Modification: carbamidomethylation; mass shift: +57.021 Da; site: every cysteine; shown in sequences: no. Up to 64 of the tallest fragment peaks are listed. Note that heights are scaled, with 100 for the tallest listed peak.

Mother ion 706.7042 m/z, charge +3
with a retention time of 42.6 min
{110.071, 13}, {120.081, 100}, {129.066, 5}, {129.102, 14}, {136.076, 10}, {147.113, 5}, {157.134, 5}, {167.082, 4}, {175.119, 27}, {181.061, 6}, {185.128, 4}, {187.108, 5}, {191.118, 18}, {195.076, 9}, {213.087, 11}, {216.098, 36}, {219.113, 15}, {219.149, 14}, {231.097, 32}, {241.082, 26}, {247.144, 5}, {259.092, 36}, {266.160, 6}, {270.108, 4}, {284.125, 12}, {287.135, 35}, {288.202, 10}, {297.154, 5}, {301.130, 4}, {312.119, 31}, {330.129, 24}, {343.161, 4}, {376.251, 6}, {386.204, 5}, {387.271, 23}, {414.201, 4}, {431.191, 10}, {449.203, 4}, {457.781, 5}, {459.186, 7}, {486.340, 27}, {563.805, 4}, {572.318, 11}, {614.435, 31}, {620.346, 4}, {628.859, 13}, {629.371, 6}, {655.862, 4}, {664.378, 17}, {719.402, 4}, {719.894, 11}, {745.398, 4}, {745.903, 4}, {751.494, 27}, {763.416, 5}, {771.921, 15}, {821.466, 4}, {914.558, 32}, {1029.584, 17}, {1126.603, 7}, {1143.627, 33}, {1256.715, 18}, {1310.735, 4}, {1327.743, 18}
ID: EEAFVSQALNDYHKVVLR - 0.99
Modified residues: none; Formula: C95H148N26O29; Monoisotopic mass: 2117.0906 Da; Mass error: +0.1 ppm; Matched intensity: 88%
Ions assigned:
- Imm-H, 110.071
- Imm-F, 120.081
- Imm-Y, 136.076
- internal AL-CO, 157.134
- y_1, 175.119
- internal AL, 185.128
- internal VS, 187.108
- internal AF-CO, 191.118
- internal SQ, 216.098
- internal AF, 219.113
- internal FV-CO, 219.149
- a_2, 231.097
- b_2-H2O, 241.082
- internal FV, 247.144
- b_2, 259.092
- internal HK, 266.160
- internal SQA, 287.135
- y_2, 288.202
- internal YH, 301.130
- b_3-H2O, 312.119
- b_3, 330.129
- internal LND, 343.161
- y_6 2+, 376.251
- internal VSQA, 386.204
- y_3, 387.271
- internal ALND, 414.201
- y_7 2+, 457.781
- b_4-H2O, 459.186
- y_4, 486.340
- y_9-NH3 2+, 563.805
- y_9 2+, 572.318
- y_5, 614.435
- y_10-NH3 2+, 620.346
- y_10 2+, 628.859
- y_11-NH3 2+, 655.862
- y_11 2+, 664.378
- y_12-H2O 2+, 719.402
- y_12-NH3 2+, 719.894
- y_6, 751.494
- y_13-NH3 2+, 763.416
- y_13 2+, 771.921
- y_7, 914.558
- y_8, 1029.584
- y_9-NH3, 1126.603
- y_9, 1143.627
- y_10, 1256.715
- y_11, 1327.743

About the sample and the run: The sample: run type: standard. Note that fragmentation was by HCD. The peptides are synthetic standards.